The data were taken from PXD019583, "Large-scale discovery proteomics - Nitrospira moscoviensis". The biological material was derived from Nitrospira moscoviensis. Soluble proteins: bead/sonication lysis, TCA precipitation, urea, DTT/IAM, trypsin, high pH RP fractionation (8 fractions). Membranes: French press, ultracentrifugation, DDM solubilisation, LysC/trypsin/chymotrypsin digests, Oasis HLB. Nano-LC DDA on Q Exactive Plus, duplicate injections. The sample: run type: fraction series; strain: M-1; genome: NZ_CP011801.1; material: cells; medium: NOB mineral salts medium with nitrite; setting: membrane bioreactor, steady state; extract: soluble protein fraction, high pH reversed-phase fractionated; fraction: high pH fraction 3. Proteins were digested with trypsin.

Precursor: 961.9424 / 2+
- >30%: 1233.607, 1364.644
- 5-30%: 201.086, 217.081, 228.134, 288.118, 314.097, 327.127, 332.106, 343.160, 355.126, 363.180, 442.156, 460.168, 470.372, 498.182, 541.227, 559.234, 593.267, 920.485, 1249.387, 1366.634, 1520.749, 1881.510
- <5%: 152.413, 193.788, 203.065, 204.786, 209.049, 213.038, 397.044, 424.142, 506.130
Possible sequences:
1. DSEAGVMPSETLLTEMGR: 99%
Mods: none; Chemical formula: C78H131N21O31S2; Calculated monoisotopic mass: 1921.8761 Da; Precursor error: -3.1 ppm; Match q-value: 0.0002; Protein: YCII-related domain-containing protein (NITMOv2_0432, A0A0K2G7D6); Position in protein: 12-29; Organism: Nitrospira moscoviensis; Measured neutral mass: 1921.870 Da
Peak annotations:
363.180,y3
593.267,y5
920.485,y8
1233.607,y11
1364.644,y12
1520.749,y14
203.065,b2
332.106,b3
460.168,b5
559.234,b6
314.097,b3-H2O
442.156,b5-H2O
541.227,b6-H2O
201.086,int(EA)
217.081,int(SE)
228.134,int(AGV)
288.118,int(SEA)